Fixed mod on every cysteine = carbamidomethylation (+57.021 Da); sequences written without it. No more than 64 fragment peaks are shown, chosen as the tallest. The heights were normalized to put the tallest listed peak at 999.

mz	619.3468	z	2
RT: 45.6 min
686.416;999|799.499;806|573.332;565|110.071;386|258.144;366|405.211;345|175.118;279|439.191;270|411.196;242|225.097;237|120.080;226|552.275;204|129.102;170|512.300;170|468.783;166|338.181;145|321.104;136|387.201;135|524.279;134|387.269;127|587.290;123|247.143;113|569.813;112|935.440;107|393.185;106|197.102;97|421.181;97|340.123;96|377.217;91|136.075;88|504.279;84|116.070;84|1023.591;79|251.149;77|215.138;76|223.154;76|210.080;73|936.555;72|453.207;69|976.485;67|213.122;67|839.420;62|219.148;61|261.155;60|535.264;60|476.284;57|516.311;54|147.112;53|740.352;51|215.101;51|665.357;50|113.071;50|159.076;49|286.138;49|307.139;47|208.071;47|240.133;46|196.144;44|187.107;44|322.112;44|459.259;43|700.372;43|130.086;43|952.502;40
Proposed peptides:
#1 VDSHLLGEVLR, probability 0.99
Chemical formula: C54H92N16O17; Monoisotopic mass: 1236.6826 Da; Protein match: Myosin-2 essential light chain-like (LOC116290646, A0A6P8HLU3); Position in protein: 28-38; Order not fixed by the main ion series: V9-L10
Assigned peaks: 110.071 [imm(H)], 175.118 [y1], 187.107 [a2], 197.102 [int. SH-CO], 215.101 [b2], 223.154 [int. HL-CO], 225.097 [int. SH], 251.149 [int. HL], 286.138 [int. GEV], 322.112 [int. DSH-H2O], 338.181 [int. SHL], 340.123 [int. DSH], 387.269 [y3], 411.196 [a4], 421.181 [b4-H2O], 439.191 [b4], 453.207 [int. DSHL], 468.783 [y8++], 512.300 [y9++], 516.311 [y4], 524.279 [a5], 552.275 [b5], 569.813 [y10++], 573.332 [y5], 665.357 [b6], 686.416 [y6], 799.499 [y7], 936.555 [y8], 1023.591 [y9]

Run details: The sample comes from Actinia fragacea. Proteolytic enzyme: trypsin. The instrument was Q Exactive HF, and the fragmentation method was HCD.